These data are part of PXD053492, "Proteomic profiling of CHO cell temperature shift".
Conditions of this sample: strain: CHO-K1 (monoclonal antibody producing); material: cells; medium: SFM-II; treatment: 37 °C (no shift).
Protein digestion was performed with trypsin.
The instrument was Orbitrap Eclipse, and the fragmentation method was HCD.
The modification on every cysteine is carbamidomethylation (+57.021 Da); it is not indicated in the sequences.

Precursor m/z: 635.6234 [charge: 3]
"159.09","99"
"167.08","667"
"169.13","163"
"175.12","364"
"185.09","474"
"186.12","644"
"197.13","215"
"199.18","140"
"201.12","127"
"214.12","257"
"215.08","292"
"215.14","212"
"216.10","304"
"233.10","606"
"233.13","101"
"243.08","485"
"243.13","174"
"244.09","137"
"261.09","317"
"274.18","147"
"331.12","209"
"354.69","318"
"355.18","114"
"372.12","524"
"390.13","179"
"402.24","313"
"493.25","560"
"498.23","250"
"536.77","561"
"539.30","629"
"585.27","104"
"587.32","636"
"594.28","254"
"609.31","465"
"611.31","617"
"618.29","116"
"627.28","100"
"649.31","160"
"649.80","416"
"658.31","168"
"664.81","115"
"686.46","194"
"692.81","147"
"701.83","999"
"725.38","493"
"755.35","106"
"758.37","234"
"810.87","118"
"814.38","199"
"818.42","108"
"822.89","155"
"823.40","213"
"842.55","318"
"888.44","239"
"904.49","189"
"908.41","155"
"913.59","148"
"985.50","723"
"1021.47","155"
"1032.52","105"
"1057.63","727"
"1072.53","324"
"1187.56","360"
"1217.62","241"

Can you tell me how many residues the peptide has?
Length: 15 residues.

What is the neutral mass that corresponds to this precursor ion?
Applying (m/z − 1.00728) × 3 yields 1903.848 Da.

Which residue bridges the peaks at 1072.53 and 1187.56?
Observed difference: 115.03. Matching residue: aspartate (D). Residue mass: 115.03.

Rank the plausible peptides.
1. EMELSQDSPYWHQVR	confident, 99%

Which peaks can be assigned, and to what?
immonium W 159.09
int(SP-18) 167.08
y1 175.12
int(SP) 185.09
int(LS) 201.12
int(SQ) 216.10
a2 233.10
b2-18 243.08
b2 261.09
y2 274.18
int(SQD) 331.12
y5-17^2+ 354.69
b3-18 372.12
b3 390.13
y3 402.24
y7^2+ 493.25
y8^2+ 536.77
y4 539.30
y9-18^2+ 585.27
y9^2+ 594.28
y10-18^2+ 649.31
y10-17^2+ 649.80
y10^2+ 658.31
y11^2+ 701.83
y5 725.38
y12^2+ 758.37
y13-17^2+ 814.38
y13^2+ 822.89
y13^2+ 13C 823.40
y6 888.44
y7 985.50
y8 1072.53
y9 1187.56

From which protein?
Phospholipase B-like (Plbd2, G3I6T1), residues 165 to 179; it is shared, with other genes numbering 1.